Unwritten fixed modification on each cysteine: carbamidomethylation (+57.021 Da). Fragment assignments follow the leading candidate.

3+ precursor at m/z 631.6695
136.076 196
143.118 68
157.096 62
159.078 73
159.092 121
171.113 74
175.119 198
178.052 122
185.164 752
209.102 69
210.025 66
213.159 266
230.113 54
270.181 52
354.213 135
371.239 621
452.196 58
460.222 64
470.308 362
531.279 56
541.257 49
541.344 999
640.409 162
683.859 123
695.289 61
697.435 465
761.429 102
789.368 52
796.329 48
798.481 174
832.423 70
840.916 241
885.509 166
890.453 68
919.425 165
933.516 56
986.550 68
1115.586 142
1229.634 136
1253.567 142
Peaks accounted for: {"175.119": "y1 +R", "371.239": "y3 +PV", "470.308": "y4 +V", "541.344": "y5 +A", "640.409": "y6 +V", "697.435": "y7 +G", "798.481": "y8 +T", "885.509": "y9 +S", "986.550": "y10 +T", "1115.586": "y11 +E", "1229.634": "y12 +N", "683.859": "y13++ +H", "840.916": "y16++ +GWA", "890.453": "y17++ +V", "213.159": "b2 +LV", "270.181": "b3 +G", "1253.567": "b12", "354.213": "y3-NH3", "832.423": "y16-NH3++", "185.164": "a2", "143.118": "internal VA-CO", "157.096": "internal VG", "159.078": "internal TG", "171.113": "internal VA", "209.102": "internal AH", "159.092": "W immonium"}
Peptide: LVGWAHNETSTGVAVPVR
Estimated confidence: 99%
Modified residues: none | Chemical formula: C84H133N25O25 | Theoretical neutral mass: 1891.9904 Da | Error: -2.0 ppm | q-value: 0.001 | Protein match: Phosphoserine aminotransferase (serC, A0A9R0P6B8) | Peptide ends: one end was not made by the enzyme | Stretches of unproven order: W4-A5, P16-V17

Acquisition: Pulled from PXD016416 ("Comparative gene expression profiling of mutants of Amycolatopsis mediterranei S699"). Sample organism: Amycolatopsis mediterranei S699. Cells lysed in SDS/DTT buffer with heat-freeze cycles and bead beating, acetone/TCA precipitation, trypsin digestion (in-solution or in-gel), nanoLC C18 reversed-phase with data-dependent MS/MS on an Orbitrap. The sample: material: cells. The protein sample was treated with trypsin for digestion. Acquisition was done on Q Exactive.